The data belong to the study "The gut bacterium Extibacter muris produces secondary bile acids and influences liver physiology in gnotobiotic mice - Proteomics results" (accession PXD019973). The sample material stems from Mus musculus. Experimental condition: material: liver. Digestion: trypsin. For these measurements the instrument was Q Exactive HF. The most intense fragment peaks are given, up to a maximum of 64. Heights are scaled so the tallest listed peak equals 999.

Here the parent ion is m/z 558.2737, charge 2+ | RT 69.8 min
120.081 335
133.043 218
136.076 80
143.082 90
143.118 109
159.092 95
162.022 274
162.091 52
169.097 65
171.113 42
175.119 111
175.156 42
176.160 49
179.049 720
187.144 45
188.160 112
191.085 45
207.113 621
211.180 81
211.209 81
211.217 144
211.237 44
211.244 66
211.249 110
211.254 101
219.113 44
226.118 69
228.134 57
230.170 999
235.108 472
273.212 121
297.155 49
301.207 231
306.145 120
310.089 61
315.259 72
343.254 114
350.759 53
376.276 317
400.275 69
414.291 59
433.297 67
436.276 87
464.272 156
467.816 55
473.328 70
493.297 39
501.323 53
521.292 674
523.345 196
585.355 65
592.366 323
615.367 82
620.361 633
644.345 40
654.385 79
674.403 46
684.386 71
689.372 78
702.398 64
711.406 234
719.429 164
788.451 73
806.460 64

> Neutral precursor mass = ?
1114.533 Da, from (m/z − 1.00728) × 2.

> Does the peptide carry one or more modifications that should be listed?
Reportable modification: yes; a TMT 6/10/11-plex tag on the N-terminus and carbamidomethylation on C8.

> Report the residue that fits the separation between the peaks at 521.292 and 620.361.
Gap: 99.069 | Match: valine (V) | Residue mass: 99.068

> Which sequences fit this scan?
(+229.16)-AYGVVSMC(+57.02) - near certain, 99%

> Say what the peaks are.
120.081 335 n/a
133.043 218 C(cam) immonium
136.076 80 Y immonium
143.082 90 n/a
143.118 109 n/a
159.092 95 n/a
162.022 274 n/a
162.091 52 n/a
169.097 65 n/a
171.113 42 n/a
175.119 111 n/a
175.156 42 n/a
176.160 49 n/a
179.049 720 y1
187.144 45 n/a
188.160 112 n/a
191.085 45 n/a
207.113 621 n/a
211.180 81 n/a
211.209 81 n/a
211.217 144 n/a
211.237 44 n/a
211.244 66 n/a
211.249 110 n/a
211.254 101 n/a
219.113 44 n/a
226.118 69 n/a
228.134 57 n/a
230.170 999 cleaved tag
235.108 472 n/a
273.212 121 a1
297.155 49 n/a
301.207 231 b1
306.145 120 n/a
310.089 61 y2
315.259 72 n/a
343.254 114 n/a
350.759 53 n/a
376.276 317 n/a
400.275 69 n/a
414.291 59 n/a
433.297 67 n/a
436.276 87 a2
464.272 156 b2
467.816 55 n/a
473.328 70 n/a
493.297 39 a3
501.323 53 n/a
521.292 674 b3
523.345 196 n/a
585.355 65 n/a
592.366 323 a4
615.367 82 n/a
620.361 633 b4
644.345 40 n/a
654.385 79 n/a
674.403 46 n/a
684.386 71 n/a
689.372 78 n/a
702.398 64 n/a
711.406 234 n/a
719.429 164 b5
788.451 73 b6-H2O
806.460 64 b6